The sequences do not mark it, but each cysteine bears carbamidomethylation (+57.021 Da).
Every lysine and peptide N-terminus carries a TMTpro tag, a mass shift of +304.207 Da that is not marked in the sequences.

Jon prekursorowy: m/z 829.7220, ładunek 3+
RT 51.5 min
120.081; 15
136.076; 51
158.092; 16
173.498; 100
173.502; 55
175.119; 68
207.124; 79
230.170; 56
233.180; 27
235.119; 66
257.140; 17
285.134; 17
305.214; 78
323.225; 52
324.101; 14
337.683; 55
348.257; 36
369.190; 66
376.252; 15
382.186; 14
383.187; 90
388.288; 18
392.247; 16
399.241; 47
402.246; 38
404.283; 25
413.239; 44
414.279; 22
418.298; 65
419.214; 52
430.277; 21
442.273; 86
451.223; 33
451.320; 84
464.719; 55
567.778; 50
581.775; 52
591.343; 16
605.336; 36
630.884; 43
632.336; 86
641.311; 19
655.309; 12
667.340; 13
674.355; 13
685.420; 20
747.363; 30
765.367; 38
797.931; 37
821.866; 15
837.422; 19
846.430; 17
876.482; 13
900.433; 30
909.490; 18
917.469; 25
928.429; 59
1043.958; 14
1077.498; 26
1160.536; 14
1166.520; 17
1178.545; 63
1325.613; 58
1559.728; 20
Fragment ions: y1 = 175.12, y3 = 402.25, y5 = 632.34, y6 = 747.36, y7 = 846.43, y8 = 917.47, y9 = 1077.50, y10 = 1178.55, y11 = 1325.61, y13 = 1559.73, b1 = 442.27, b2 = 605.34, b3 = 765.37, b3^2 = 383.19, b4 = 928.43, b4^2 = 464.72, b6^2 = 581.78, b7^2 = 655.31, y1-17 = 158.09, y4-18^2 = 257.14, y8-17 = 900.43, y10-18 = 1160.54, a1 = 414.28, int(PH-28) = 207.12, int(PH) = 235.12, int(HF) = 285.13, int(YC) = 324.10, int(PHF) = 382.19, immonium F = 120.08, immonium Y = 136.08, intact tag = 305.21
Candidate: HYCYPHFTCAVDTENIR - 99%
Chemical formula: C103[13C]7H160N28[15N]2O32S2
Monoisotopic mass: 2486.1432 Da
Intensity explained: 52%
Cleavages seen: 13 of 16
Measured neutral mass: 2486.144 Da
Order not shown by the fragments: P5-H6, T13-E14, N15-I16

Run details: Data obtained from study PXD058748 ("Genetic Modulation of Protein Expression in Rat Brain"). This one is from Rattus norvegicus. Sample details: material: whole brain. The sample was digested using trypsin. Instrument = Orbitrap Fusion; fragmentation = HCD.